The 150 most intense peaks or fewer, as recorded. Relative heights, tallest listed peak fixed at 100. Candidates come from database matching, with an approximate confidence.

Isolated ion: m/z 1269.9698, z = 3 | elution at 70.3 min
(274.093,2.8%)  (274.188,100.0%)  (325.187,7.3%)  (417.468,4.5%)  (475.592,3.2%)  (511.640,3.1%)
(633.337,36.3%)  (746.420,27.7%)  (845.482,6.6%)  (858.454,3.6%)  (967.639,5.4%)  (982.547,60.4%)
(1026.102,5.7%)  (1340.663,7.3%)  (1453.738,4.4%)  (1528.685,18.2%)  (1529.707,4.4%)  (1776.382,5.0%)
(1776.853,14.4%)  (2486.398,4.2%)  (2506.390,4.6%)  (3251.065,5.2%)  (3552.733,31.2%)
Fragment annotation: y2 274.19 | internal-QPV 325.19 | y5 633.34 | y6 746.42 | y7 845.48 | y8 982.55 | y11 1340.66 | y12 1453.74 | y28^2+ 1776.38
Ranking:
- KQPVQYFWWSRYDLQTEVLNEDHVLPFDVR (confidence 90%)
Mods: none
Formula: C178H255N45O49
Calculated monoisotopic mass: 3806.8845 Da
Mass error: +0.8 ppm
Bond coverage: 8 of 29
Measured neutral mass: 3806.888 Da
Residues whose order the peaks leave open: K1-Q2, P3-V18, N20-D22, P26-D28, V29-R30

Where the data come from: Proteomics-type runs of Bacillus samples. The sample: organism: Bacillus sp. The peptides come from proteins digested with trypsin.